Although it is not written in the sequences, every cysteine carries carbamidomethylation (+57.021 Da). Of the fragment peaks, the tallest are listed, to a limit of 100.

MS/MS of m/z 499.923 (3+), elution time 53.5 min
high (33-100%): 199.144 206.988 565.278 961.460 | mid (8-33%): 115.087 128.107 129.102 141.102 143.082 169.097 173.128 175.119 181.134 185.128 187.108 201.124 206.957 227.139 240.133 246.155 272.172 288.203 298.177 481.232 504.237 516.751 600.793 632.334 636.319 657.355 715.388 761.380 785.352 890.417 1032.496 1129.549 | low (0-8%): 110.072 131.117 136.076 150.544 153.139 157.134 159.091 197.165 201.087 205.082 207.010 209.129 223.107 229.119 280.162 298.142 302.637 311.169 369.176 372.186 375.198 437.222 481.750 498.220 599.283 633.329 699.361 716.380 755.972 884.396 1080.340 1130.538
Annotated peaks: 175.119 = y1 +R; 246.155 = y2 +A; 375.198 = y3 +E; 504.237 = y4 +E; 632.334 = y5 +K; 761.380 = y6 +E; 890.417 = y7 +E; 961.460 = y8 +A; 481.232 = y8++; 1032.496 = y9 +A; 516.751 = y9++; 1129.549 = y10 +P; 565.278 = y10++; 600.793 = y11++ +A; 636.319 = y12++ +A; 227.139 = b2 +(+42.01)-AL; 298.177 = b3 +A; 372.186 = y6-H2O++; 209.129 = b2-H2O; 280.162 = b3-H2O; 199.144 = a2; 115.087 = internal AA-CO; 141.102 = internal AP-CO; 143.082 = internal AA; 157.134 = internal LA-CO; 169.097 = internal AP; 185.128 = internal LA; 201.087 = internal AE; 240.133 = internal AAP; 311.169 = internal AAPA; 369.176 = internal PAAE; 498.220 = internal PAAEE
Top candidate: (+42.01)-ALAAPAAEEKEEAR
ID confidence: 0.99
Formula: C63H104N18O24; Intensity explained: 69%; Bond coverage: 12 of 13; From protein: Large neutral amino acids transporter small subunit 1 (SLC7A5, Q01650); Residues: 10-23; Organism: Homo sapiens

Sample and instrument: Organism of origin: Homo sapiens. Recorded for this sample: strain: OVISE; material: cultured cells; genotype: ARID1A mutant with tet-inducible wild-type ARID1A; treatment: vehicle (DMSO); time: 96 h; medium: RPMI 1640 with 10% fetal calf serum. Proteins were cut into peptides with trypsin. Fragmentation type: HCD.